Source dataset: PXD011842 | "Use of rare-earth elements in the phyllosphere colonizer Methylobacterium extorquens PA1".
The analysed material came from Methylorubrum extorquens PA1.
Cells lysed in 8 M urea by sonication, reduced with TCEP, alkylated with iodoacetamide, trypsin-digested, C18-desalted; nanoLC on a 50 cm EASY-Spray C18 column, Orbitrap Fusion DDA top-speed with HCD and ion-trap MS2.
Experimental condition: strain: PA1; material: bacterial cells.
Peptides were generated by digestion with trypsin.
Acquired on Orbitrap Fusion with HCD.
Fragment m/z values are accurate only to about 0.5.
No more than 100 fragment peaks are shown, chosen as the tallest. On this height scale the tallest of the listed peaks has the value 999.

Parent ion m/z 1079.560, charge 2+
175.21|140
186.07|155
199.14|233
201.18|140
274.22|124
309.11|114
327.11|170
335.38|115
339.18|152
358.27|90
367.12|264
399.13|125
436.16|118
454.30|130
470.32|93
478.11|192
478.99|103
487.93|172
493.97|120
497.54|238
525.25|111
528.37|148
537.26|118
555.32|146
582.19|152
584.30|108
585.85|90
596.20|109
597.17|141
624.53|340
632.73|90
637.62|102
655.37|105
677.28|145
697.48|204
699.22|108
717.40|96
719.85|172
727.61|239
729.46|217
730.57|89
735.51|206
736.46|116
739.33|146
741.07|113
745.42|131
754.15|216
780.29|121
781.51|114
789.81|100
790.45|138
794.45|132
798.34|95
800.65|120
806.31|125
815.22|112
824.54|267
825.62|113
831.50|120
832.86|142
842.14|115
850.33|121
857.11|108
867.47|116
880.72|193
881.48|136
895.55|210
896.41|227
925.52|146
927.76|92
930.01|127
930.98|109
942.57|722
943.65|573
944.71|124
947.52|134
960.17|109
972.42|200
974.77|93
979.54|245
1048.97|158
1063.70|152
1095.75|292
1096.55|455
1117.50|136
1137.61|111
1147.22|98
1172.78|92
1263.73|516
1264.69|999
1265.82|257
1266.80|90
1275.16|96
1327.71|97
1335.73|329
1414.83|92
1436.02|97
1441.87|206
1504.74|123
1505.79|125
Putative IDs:
1. AEPTPASAVAPAPAPTPATGEVR: 99%
Modified residues: none
Calculated mass: 2157.1066 Da
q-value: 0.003
Precursor neutral mass: 2157.105 Da
Order taken from the database: A1-E2, P3-T4, P5-V9, P11-A12, P13-T16, P17-E21
Annotated peaks:
175.21: y1
201.18: b2
274.22: y2
399.13: b4
697.48: a8
729.46: y7
730.57: y7 M+1
824.54: b9
825.62: b9 M+1
867.47: a10
880.72: y19 2+
895.55: b10
1063.70: b12
1095.75: y11
1263.73: y13